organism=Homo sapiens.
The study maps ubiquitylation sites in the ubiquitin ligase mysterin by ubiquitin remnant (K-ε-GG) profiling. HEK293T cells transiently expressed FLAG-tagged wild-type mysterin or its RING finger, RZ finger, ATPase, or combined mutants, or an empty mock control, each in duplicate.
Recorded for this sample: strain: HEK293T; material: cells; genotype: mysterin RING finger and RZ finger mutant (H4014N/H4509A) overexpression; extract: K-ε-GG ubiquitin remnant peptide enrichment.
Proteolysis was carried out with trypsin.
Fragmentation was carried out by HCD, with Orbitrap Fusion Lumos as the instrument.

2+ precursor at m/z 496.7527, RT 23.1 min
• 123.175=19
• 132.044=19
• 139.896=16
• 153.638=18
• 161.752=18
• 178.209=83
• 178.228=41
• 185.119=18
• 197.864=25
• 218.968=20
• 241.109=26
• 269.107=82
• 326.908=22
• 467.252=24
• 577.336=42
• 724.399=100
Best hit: MHFSKTK(gg) - uncertain, 50%; or MHFSK(gg)TK - uncertain, 40%
Species: Homo sapiens
Precursor neutral mass: 991.491 Da
Interpreted peaks, assuming the first: y4 (577.34), y5 (724.40), b2 (269.11), a2 (241.11)